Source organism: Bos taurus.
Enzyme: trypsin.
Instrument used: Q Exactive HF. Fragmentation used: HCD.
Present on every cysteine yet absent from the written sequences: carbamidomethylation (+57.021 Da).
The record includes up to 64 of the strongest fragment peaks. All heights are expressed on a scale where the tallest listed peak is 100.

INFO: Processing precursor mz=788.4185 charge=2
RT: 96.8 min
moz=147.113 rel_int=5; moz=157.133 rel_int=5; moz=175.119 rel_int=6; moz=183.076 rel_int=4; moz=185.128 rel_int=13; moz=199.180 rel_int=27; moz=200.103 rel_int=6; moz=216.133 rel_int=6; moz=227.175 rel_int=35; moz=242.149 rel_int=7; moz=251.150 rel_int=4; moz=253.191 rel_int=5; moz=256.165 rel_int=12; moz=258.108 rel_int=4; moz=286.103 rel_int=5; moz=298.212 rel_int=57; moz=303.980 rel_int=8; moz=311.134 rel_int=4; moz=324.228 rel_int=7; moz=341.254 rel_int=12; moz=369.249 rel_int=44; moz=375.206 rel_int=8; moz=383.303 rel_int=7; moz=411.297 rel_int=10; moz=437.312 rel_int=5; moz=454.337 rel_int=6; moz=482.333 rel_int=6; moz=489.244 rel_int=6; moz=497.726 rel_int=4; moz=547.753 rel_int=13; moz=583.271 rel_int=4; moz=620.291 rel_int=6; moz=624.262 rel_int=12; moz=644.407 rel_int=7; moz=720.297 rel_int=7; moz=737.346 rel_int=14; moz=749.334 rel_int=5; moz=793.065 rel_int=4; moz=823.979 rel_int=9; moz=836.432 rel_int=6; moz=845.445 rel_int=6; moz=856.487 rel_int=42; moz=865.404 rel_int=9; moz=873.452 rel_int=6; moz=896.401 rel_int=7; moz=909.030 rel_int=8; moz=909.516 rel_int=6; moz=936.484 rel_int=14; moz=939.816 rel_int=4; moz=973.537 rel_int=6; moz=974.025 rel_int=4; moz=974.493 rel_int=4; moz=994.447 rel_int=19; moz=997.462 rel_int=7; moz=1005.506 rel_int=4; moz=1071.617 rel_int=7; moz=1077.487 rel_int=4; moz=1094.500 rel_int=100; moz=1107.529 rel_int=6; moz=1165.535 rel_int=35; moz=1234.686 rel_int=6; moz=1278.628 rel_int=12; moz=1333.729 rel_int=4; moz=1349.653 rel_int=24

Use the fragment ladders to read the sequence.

Precursor neutral mass is 1574.822 Da (m/z 788.4185, charge state 2+).

y ladder as read from the C-terminus, with water plus a proton (19.018) as the base:
y1 147.113: +128.095 = K
y3 375.206: +228.093 = tentatively D + L/I, or E + V, or M + P, or N + N, order unknown
y4 489.244: +114.038 = N
y5 620.291: +131.047 = M
y6 749.334: +129.043 = E
y7 896.401: +147.067 = F
y9 1094.500: +198.099 = tentatively P + T, order unknown
y10 1165.535: +71.035 = A
y11 1278.628: +113.093 = L/I
y12 1349.653: +71.025 = A
Beyond the last y ion, up to the whole peptide (MH+): 226.18 = perhaps L/I + L/I

b series, read from the N-terminus, beginning at a proton (1.007):
b2 227.175: +226.168 = perhaps L/I + L/I
b3 298.212: +71.037 = A
b4 411.297: +113.085 = L/I
b5 482.333: +71.036 = A

So far the sequence reads <226.168>ALA<198.099>FEMN<228.093>K, with masses in place of the unread parts. I and L are not distinguished.

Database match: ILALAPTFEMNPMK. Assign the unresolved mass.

The gap of 226.168 is IL, calculated 226.168.
The gap of 198.099 is PT, calculated 198.100.
The gap of 228.093 is PM, calculated 228.093.
The whole peptide comes to 1574.820 Da, against 1574.822 measured.

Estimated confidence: 99%
Assignments:
  147.113 y1
  157.133 internal LA-CO
  185.128 internal LA
  199.180 a2
  227.175 b2
  256.165 internal ALA
  298.212 b3
  369.249 internal LALA
  375.206 y3
  383.303 a4
  411.297 b4
  454.337 a5
  482.333 b5
  489.244 y4
  547.753 y9++
  583.271 y10++
  620.291 y5
  720.297 internal PTFEMN
  749.334 y6
  896.401 y7
  1094.500 y9
  1165.535 y10
  1278.628 y11
  1349.653 y12